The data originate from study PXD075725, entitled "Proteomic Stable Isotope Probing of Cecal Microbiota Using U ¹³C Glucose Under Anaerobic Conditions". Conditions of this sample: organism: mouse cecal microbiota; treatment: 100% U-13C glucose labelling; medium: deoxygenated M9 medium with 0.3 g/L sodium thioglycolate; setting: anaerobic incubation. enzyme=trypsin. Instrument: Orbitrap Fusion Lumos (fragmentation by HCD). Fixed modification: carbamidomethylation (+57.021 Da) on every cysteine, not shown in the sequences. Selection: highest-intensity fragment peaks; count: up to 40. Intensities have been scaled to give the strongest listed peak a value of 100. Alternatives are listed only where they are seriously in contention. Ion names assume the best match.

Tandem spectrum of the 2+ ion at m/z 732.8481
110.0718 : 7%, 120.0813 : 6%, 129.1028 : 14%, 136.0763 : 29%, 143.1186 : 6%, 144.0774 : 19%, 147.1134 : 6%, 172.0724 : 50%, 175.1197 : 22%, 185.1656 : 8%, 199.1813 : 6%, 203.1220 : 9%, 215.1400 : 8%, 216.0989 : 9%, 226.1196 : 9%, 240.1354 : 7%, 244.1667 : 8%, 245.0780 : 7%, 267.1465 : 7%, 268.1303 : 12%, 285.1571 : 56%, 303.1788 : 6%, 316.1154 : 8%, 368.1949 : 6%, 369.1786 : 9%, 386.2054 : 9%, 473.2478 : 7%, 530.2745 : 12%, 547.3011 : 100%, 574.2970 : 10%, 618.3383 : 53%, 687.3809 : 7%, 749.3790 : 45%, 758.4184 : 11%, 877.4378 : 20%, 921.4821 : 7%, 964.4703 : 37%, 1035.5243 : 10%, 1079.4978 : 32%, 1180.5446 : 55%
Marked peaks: 175.1197: y1 | 303.1788: y2 | 547.3011: y4 | 618.3383: y5 | 749.3790: y6 | 877.4378: y7 | 964.4703: y8 | 1079.4978: y9 | 1180.5446: y10 | 172.0724: b2 | 285.1571: b3 | 386.2054: b4 | 530.2745: y4-NH3 | 267.1465: b3-H2O | 268.1303: b3-NH3 | 368.1949: b4-H2O | 369.1786: b4-NH3 | 144.0774: a2 | 215.1400: internal LT | 216.0989: internal SQ | 120.0813: imm(F)
Suggested sequence: NGLTDSQMAPFQR 99%
Mods: none
Elemental formula: C61H97N19O21S
Calculated mass: 1463.6827 Da
Error: -0.7 ppm
Share of listed intensity explained: 76%
Backbone bonds with an ion: 10 of 12
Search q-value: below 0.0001
Observed mass: 1463.682 Da
Probably mixed in: EDAINYAITGPSGR [z=2] - 245.0780: b2 | 316.1154: b3 | 473.2478: y5 | 574.2970: y6 | 687.3809: y7 | 758.4184: y8 | 921.4821: y9 | 1035.5243: y10